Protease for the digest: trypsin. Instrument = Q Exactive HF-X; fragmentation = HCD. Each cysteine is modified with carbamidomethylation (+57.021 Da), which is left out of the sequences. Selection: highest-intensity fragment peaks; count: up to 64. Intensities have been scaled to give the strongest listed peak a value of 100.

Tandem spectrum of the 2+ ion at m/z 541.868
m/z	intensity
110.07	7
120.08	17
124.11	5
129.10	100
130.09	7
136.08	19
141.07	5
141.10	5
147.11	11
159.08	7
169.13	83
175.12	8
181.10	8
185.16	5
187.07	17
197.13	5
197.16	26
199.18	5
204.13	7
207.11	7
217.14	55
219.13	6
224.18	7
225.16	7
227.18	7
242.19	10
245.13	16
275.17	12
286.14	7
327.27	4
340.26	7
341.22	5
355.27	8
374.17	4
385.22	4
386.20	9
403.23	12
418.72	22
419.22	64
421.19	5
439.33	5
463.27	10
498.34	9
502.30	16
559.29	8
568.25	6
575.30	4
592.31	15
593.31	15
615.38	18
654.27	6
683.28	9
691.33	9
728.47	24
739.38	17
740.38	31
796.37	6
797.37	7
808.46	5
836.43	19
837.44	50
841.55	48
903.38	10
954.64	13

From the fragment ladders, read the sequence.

With a charge of 2+, the precursor at m/z 541.868 amounts to 1081.721 Da as a neutral molecule.

From a start of water plus a proton (19.018), the y ions read from the C-terminal end:
y1 147.11: +128.09 = K
y2 204.13: +57.02 = G
y3 275.17: +71.04 = A
y4 403.23: +128.06 = Q
y5 502.30: +99.07 = V
y6 615.38: +113.08 = L/I
y7 728.47: +113.09 = L/I
y8 841.55: +113.08 = L/I
y9 954.64: +113.09 = L/I
Intact peptide (MH+) less the final y ion: 128.09 = K

b-ion series, N-terminus onward, starting at 1.007 (a proton):
b2 242.19: +241.18 = a gap (could be K + L/I, in either order)
b3 355.27: +113.08 = L/I

Peptide: KIILLVQAGK | calculated mass: 1081.722 Da. The ladders do not distinguish L from I.

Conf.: 99%
Identified fragments: y1 (147.11), y2 (204.13), y3 (275.17), y4 (403.23), y5 (502.30), y6 (615.38), y7 (728.47), y8 (841.55), y9 (954.64), b2 (242.19), b3 (355.27), y1-H2O (129.10), y1-NH3 (130.09), y4-H2O (385.22), y4-NH3 (386.20), b2-H2O (224.18), b2-NH3 (225.16), a3 (327.27), internal-IIL (340.26), internal-LVQ (341.22), internal-ILLV (439.33)